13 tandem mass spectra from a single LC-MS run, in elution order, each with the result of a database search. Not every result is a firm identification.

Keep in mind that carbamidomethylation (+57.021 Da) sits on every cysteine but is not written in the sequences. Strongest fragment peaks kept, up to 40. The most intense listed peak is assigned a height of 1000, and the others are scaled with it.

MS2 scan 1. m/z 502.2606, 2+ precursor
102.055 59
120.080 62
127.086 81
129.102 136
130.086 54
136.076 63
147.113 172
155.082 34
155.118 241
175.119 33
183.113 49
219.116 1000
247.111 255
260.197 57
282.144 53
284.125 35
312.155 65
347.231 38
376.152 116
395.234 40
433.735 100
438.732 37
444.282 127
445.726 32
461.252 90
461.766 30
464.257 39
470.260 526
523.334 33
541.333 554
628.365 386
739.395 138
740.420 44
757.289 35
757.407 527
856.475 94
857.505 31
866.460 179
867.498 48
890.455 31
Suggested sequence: M[Oxidation]VESPPSLK
Confidence in the match: 99%
Cleavages seen: 8 of 8
Taxon: Homo sapiens
Annotated peaks:
102.055  E immonium
129.102  y1-H2O
130.086  y1-NH3
147.113  y1
183.113  b2-CH4SO
219.116  a2
247.111  b2
260.197  y2
282.144  int. SPP
312.155  b3-CH4SO
347.231  y3
376.152  b3
444.282  y4
470.260  parent-CH4SO^2+
541.333  y5
628.365  y6
739.395  y7-H2O
757.407  y7
856.475  y8

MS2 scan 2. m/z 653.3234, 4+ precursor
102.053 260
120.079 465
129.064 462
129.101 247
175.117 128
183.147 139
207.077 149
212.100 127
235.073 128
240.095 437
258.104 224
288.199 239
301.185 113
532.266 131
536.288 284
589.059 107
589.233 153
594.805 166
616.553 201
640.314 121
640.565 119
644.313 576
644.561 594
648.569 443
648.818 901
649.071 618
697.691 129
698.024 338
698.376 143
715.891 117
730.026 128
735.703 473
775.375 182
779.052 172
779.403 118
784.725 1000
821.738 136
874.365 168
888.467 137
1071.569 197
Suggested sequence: EQFNEFRDLN[Deamidated]KDGKLDKDEIR
Confidence in the match: 45%
Runners-up: EQFN[Deamidated]EFRDLNKDGKLDKDEIR, probability 35%; EQFNEFRDLNKDGKLDKDEIR via the M+1 peak, probability 10%
Taxon: Homo sapiens
Annotated peaks (top candidate):
102.053  a1
120.079  F immonium
175.117  y1
240.095  b2-H2O
258.104  b2
288.199  y2
532.266  y4
594.805  y10^2+
648.818  parent-H2O^4+
649.071  parent-H2O^4+ isotope
698.024  y17^3+
888.467  y7

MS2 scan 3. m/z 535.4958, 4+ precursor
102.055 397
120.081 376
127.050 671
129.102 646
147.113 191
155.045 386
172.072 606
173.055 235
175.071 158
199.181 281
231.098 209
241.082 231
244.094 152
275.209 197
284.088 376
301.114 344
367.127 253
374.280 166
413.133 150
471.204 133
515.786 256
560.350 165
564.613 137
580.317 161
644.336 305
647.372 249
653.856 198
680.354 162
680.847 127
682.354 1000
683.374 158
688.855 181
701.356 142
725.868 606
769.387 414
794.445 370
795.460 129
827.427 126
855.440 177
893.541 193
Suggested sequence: GNEEGDSSGFEHVFSGEVKK
Confidence in the match: 99%
Cleavages seen: 14 of 19
Taxon: Homo sapiens
Annotated peaks:
102.055  E immonium
120.081  F immonium
129.102  y1-H2O
147.113  y1
155.045  b2-NH3
172.072  b2
173.055  int. GD
175.071  int. SS
244.094  int. NE
275.209  y2
284.088  b3-NH3
301.114  b3
374.280  y3
413.133  b4-NH3
515.786  y9^2+
560.350  y5
580.317  y10^2+
647.372  y6
653.856  y11^2+
682.354  y12^2+
725.868  y13^2+
769.387  y14^2+
794.445  y7

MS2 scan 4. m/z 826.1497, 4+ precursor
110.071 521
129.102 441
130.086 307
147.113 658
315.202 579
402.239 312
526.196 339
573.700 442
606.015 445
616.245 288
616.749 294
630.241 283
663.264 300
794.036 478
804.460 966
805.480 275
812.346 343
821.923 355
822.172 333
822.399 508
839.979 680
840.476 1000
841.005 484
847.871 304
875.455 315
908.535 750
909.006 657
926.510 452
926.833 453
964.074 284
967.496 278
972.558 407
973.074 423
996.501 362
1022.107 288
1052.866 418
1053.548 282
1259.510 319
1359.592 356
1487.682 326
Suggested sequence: SGDEHHYCCIVQHAGLAQPLRVELESPAK
Confidence in the match: 90%
Cleavages seen: 11 of 28
Taxon: Homo sapiens
Annotated peaks:
110.071  H immonium
130.086  y1-NH3
147.113  y1
315.202  y3
402.239  y4
526.196  b5
573.700  b9^2+
606.015  y17^3+
630.241  b10^2+
663.264  b6
804.460  y15^2+
812.346  b13^2+
839.979  y16^2+
840.476  y16^2+ isotope
908.535  y17^2+
972.558  y18^2+

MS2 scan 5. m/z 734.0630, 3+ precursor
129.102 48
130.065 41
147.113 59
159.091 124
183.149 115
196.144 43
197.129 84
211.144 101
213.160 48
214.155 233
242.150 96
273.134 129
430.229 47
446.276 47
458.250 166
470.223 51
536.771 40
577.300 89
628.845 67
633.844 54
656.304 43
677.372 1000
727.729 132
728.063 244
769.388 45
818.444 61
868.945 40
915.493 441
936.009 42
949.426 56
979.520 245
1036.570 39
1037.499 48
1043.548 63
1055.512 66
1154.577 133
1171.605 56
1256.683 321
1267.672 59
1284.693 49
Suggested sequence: QLSSSGRPTASVIPSGVEWIK via the M+1 peak
Confidence in the match: 90%
Cleavages seen: 8 of 20
Taxon: Homo sapiens
Annotated peaks:
129.102  y1-H2O
147.113  y1
159.091  W immonium
183.149  int. IP-CO
211.144  int. IP
213.160  int. VI
214.155  a2
242.150  b2
446.276  y3
458.250  y8^2+
470.223  int. PSGVE
536.771  b11^2+
577.300  b12-H2O^2+
633.844  b13-H2O^2+
656.304  int. PSGVEW
727.729  parent-H2O^3+
728.063  parent-H2O^3+ isotope
818.444  y7
868.945  b18-NH3^2+
915.493  y8
936.009  y18^2+
979.520  y19^2+
1055.512  b11-NH3
1154.577  b12-NH3
1171.605  b12
1267.672  b13-NH3
1284.693  b13

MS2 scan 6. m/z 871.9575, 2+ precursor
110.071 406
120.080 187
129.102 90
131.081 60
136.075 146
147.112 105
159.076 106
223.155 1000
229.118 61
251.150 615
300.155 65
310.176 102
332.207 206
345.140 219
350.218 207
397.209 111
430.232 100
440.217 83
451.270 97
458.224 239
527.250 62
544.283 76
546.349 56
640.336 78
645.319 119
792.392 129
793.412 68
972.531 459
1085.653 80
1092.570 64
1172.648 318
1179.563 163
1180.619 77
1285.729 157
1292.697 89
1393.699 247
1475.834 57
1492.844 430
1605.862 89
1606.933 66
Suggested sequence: HIVTLSNSVFTFSYK
Confidence in the match: 99%
Cleavages seen: 11 of 14
Taxon: Homo sapiens
Annotated peaks:
110.071  H immonium
120.080  F immonium
129.102  y1-H2O
136.075  Y immonium
147.112  y1
223.155  a2
251.150  b2
310.176  y2
332.207  b3-H2O
350.218  b3
397.209  y3
451.270  b4
527.250  y4-NH3
544.283  y4
546.349  b5-H2O
645.319  y5
792.392  y6
1179.563  y10
1393.699  y12
1605.862  y14

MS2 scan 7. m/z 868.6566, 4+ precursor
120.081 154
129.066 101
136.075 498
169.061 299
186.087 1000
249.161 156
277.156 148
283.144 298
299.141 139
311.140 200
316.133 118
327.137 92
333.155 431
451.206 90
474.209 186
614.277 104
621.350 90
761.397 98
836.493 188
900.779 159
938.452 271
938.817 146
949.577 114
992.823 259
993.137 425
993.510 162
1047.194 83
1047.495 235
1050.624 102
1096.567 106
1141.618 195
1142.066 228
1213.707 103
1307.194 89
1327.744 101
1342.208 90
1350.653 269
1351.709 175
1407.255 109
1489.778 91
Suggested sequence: GQFYYISDDTPHQSYDNLNYTLSKEFGLR
Confidence in the match: 60%
Runners-up: something else, probability 40%
Annotated peaks:
120.081  F immonium
136.075  Y immonium
169.061  b2-NH3
186.087  b2
249.161  int. YI-CO
277.156  int. YI
283.144  int. FY-CO
299.141  int. YY-CO
311.140  int. FY
316.133  b3-NH3
327.137  int. YY
333.155  b3
938.452  y24^3+
992.823  y25^3+
1350.653  y23^2+

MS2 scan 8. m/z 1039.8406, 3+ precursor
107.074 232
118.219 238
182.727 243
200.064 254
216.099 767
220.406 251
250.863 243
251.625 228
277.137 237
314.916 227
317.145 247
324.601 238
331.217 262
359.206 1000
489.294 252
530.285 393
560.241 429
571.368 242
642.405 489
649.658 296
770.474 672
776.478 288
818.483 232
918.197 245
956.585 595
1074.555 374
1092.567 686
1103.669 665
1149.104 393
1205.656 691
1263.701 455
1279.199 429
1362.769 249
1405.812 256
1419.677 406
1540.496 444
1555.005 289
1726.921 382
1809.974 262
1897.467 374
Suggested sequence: TNTNEFLIDVDKGENYCFSVQAVIPSR via the M+1 peak
Confidence in the match: 55%
Runners-up: something else, probability 45%
Annotated peaks:
216.099  b2
317.145  b3
359.206  y3
560.241  b5
571.368  y5
642.405  y6
1419.677  b25-NH3^2+

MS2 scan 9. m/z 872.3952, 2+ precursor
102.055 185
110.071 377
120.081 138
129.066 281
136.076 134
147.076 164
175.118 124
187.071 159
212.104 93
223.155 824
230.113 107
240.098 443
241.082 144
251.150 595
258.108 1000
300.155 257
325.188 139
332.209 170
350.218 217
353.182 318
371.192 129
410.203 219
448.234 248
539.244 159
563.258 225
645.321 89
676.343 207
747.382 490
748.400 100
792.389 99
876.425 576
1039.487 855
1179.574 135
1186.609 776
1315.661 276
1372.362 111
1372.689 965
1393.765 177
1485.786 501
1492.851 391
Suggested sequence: EQLGEFYEALDCLR via the M+1 peak
Confidence in the match: 90%
Cleavages seen: 9 of 13
Taxon: Homo sapiens
Annotated peaks:
102.055  a1
120.081  F immonium
136.076  Y immonium
175.118  y1
187.071  int. GE
230.113  a2
240.098  b2-H2O
241.082  b2-NH3
258.108  b2
300.155  int. LGE
353.182  b3-H2O
371.192  b3
410.203  b4-H2O
448.234  y3
539.244  b5-H2O
563.258  y4
676.343  y5
747.382  y6
876.425  y7
1039.487  y8

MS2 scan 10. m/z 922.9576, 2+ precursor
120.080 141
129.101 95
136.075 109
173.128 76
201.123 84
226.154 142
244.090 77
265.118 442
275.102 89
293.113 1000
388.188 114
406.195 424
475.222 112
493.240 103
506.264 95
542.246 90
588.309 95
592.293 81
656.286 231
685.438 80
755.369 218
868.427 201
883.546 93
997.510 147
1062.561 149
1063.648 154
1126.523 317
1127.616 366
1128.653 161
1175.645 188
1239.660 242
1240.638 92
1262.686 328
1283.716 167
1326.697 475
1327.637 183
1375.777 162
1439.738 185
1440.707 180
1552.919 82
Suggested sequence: EYILSLEELVNGM[Oxidation]YR
Confidence in the match: 90%
Cleavages seen: 6 of 14
Taxon: Homo sapiens
Annotated peaks:
136.075  Y immonium
173.128  int. LS-CO
201.123  int. LS
265.118  a2
275.102  b2-H2O
293.113  b2
388.188  b3-H2O
406.195  b3
542.246  y4
588.309  b5-H2O
656.286  y5
868.427  y7
1126.523  y9
1439.738  y12

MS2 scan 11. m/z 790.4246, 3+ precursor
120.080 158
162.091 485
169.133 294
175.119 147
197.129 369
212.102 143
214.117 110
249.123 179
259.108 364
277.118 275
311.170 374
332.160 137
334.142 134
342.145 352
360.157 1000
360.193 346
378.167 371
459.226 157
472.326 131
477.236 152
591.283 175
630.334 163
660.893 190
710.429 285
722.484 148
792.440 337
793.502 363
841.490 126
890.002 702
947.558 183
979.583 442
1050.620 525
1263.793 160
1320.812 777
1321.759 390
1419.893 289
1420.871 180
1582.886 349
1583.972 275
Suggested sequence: [Acetyl]-FSTVNPVYVGNVAWAHILALR
Confidence in the match: 99%
Cleavages seen: 12 of 20
Annotated peaks:
120.080  F immonium
162.091  a1
169.133  int. PV-CO
175.119  y1
197.129  int. PV
212.102  int. NP
214.117  int. VN
249.123  a2
259.108  b2-H2O
277.118  b2
311.170  int. VNP
360.157  b3-H2O
360.193  int. PVY
378.167  b3
459.226  b4-H2O
472.326  y4
477.236  b4
591.283  b5
660.893  y12^2+
793.502  y7
841.490  y15^2+
890.002  y16^2+
979.583  y8
1050.620  y9
1582.886  y14

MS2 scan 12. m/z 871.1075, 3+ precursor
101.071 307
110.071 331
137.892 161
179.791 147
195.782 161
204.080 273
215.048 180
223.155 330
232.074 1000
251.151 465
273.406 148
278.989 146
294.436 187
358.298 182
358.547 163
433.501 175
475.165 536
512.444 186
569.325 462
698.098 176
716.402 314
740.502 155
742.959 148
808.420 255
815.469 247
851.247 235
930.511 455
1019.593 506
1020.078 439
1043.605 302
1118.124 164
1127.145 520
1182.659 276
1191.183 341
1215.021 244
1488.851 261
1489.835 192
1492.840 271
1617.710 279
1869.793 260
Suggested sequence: ACQDVSVIIHTACIIDVFGVTHR
Confidence in the match: 60%
Runners-up: something else, probability 40%
Annotated peaks:
101.071  Q immonium
110.071  H immonium
204.080  a2
232.074  b2
475.165  b4
569.325  y5

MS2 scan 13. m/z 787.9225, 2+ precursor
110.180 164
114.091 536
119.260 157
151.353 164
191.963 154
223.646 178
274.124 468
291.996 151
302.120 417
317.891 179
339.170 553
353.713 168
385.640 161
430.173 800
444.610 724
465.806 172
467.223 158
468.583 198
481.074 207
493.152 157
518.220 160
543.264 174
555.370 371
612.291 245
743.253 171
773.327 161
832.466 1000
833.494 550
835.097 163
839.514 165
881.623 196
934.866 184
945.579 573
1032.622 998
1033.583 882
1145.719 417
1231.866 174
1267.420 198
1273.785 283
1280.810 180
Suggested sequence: [Acetyl]-VCQLSLGGYPLAVR
Confidence in the match: 90%
Cleavages seen: 5 of 13
Taxon: Homo sapiens
Annotated peaks:
114.091  a1
274.124  a2
302.120  b2
430.173  b3
543.264  b4
555.370  y5
612.291  b5-H2O
832.466  y8

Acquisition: Material from Homo sapiens was analysed. The digest was prepared with trypsin. Fragmentation type: HCD.